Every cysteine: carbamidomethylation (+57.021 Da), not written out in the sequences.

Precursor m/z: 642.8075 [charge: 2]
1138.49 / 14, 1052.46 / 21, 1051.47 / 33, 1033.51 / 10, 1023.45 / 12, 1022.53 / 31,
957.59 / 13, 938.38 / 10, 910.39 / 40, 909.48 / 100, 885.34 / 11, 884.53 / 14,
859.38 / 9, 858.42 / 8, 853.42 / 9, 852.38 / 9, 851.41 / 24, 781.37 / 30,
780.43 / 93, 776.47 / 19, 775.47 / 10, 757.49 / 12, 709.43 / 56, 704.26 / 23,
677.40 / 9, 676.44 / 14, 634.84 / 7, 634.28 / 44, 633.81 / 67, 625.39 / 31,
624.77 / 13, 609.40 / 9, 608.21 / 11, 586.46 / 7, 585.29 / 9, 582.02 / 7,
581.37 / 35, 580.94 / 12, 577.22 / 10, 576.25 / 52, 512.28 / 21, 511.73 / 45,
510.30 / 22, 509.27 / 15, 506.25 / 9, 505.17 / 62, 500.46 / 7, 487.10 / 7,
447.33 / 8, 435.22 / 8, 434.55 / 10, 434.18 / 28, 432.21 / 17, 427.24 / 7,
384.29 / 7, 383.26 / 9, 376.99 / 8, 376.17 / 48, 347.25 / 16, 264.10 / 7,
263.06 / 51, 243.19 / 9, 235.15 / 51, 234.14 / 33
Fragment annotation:
y2 +SK	234.14
y3 +L	347.25
y4 +S	434.18
y5 +M[Oxidation]	581.37
y6 +Q	709.43
y7 +A	780.43
y8 +E	909.48
y9 +L	1022.53
y9++	511.73
y10++ +F	585.29
b2 +DF	263.06
b3 +L	376.17
b4 +E	505.17
b5 +A	576.25
b6 +Q	704.26
b7 +M[Oxidation]	851.41
b8 +S	938.38
b9 +L	1051.47
b10 +S	1138.49
b4-H2O	487.10
b9-H2O	1033.51
a2	235.15
p-H2O++	633.81
b3 M+1	376.99
b4 M+1	506.25
b5 M+1	577.22
y7 M+1	781.37
b7 M+1	852.38
y8 M+1	910.39
y9 M+1	1023.45
b9 M+1	1052.46
Call: DFLEAQM[Oxidation]SLSK (almost certain)
Mods: oxidation on M7; Mass error: -4.9 ppm; Bond coverage: 10 of 10; From protein: Uncharacterized protein (AB1Y20_011272, A0AB34INT6); Position in protein: 161-171; Precursor neutral mass: 1283.600 Da; Order not fixed by the main ion series: none

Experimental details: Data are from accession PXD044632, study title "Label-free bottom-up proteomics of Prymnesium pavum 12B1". This one is from Prymnesium parvum. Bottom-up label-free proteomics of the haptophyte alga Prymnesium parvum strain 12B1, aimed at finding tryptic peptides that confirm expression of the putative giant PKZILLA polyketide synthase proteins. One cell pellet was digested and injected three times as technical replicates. Conditions of this sample: strain: 12B1; material: lyophilized cell pellet; extract: tryptic peptides (urea/SDS lysate). The enzyme used for digestion was trypsin. Spectra were recorded on Orbitrap Fusion using CID fragmentation. MS2 resolution: low (0.5 m/z tolerance).